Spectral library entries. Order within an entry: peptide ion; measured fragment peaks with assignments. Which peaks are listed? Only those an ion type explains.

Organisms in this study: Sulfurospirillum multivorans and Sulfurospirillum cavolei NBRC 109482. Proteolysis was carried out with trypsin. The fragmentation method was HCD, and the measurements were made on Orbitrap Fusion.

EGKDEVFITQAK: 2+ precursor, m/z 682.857
120.0808:10 <imm. F>
129.1023:100 <y1-H2O>
130.0863:12 <y1-NH3>
147.1128:27 <y1>
186.1238:16 <int GK>
218.1498:32 <y2>
297.1554:9 <b3-H2O>
329.1819:13 <y3-NH3>
346.2084:13 <y3>
412.1827:36 <b4-H2O>
430.1933:13 <b4>
447.2563:54 <y4>
541.2255:16 <b5-H2O>
559.2347:9 <b5>
560.3408:26 <y5>
589.8248:20 <y10 2+>
618.3360:15 <y11 2+>
640.2943:17 <b6-H2O>
658.3047:12 <b6>
673.8518:93 <p-H2O 2+>
707.4094:77 <y6>
787.3630:13 <b7-H2O>
805.3737:9 <b7>
806.4782:36 <y7>
935.5208:27 <y8>
1050.5479:50 <y9>
Reliability: 99%

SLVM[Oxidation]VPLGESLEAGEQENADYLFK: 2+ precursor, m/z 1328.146
129.1022:11 <y1-H2O>
136.0754:10 <imm. Y>
147.1130:12 <y1>
173.1282:8 <a2>
201.1233:20 <b2>
219.1161:19 <int VM[Oxidation]-CO>
247.1110:30 <int VM[Oxidation]>
282.1808:8 <b3-H2O>
294.1809:21 <y2>
300.1916:56 <b3>
346.1793:17 <int VM[Oxidation]V>
397.2081:16 <int PLGE>
407.2650:8 <y3>
429.2166:25 <b4-H2O>
447.2271:100 <b4>
482.2972:32 <b5-CH4SO>
518.3004:24 <a5>
528.2847:14 <b5-H2O>
546.2958:39 <b5>
570.3298:15 <y4>
685.3570:10 <y5>
1055.5031:52 <y19 2+>
1127.5397:7 <y9>
1313.6019:22 <y11>
1384.6394:19 <y12>
1513.6808:15 <y13>
1626.7676:7 <y14>
1713.8005:10 <y15>
1899.8557:8 <y17>
Reliability: 99%

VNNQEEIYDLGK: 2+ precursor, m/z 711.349
129.1022:19 <y1-H2O>
136.0756:10 <imm. Y>
147.1128:18 <y1>
186.1237:23 <a2>
197.0919:27 <b2-NH3>
204.1342:79 <y2>
214.1185:75 <b2>
229.0929:18 <int NN>
243.1087:27 <int NQ>
311.1348:23 <b3-NH3>
317.2181:71 <y3>
328.1613:23 <b3>
357.1514:12 <int NNQ>
372.1512:10 <int NQE>
392.1813:11 <int IYD>
432.2452:61 <y4>
456.2201:11 <b4>
501.1942:11 <int NQEE>
538.7665:11 <y9-H2O 2+>
595.3088:99 <y5>
702.8364:13 <p-NH3 2+>
708.3931:56 <y6>
819.4255:19 <y7-H2O>
837.4358:77 <y7>
948.4687:18 <y8-H2O>
966.4781:100 <y8>
1077.5104:26 <y9-NH3>
1094.5369:28 <y9>
1191.5531:14 <y10-NH3>
1208.5797:51 <y10>
1322.6228:10 <y11>
Reliability: 99%

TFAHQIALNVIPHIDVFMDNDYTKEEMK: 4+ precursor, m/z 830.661
110.0714:12 <imm. H>
120.0809:16 <imm. F>
129.1024:21 <y1-H2O>
136.0758:18 <imm. Y>
147.1129:19 <y1>
221.1285:11 <a2>
235.1191:38 <int PH>
278.1534:25 <y2>
457.2196:11 <b4>
463.2306:14 <int PHID>
498.7672:28 <b9 2+>
536.2393:11 <y4>
548.3016:19 <b10 2+>
562.2991:13 <int PHIDV>
579.2612:10 <y9 2+>
585.2790:19 <b5>
698.3633:19 <b6>
704.6529:36 <y17 3+>
709.3677:11 <int PHIDVF>
765.3827:17 <y6>
769.4020:19 <b7>
882.4847:22 <b8>
882.8782:10 <y14 2+>
885.4907:14 <b16 2+>
928.4460:15 <y7>
939.4194:16 <y15 2+>
959.0247:10 <b17 2+>
996.5278:44 <b9>
1007.9495:14 <y16 2+>
1047.9678:12 <y17-NH3 2+>
1056.4757:100 <y17 2+>
1095.5958:43 <b10>
1208.6805:21 <b11>
Reliability: 99%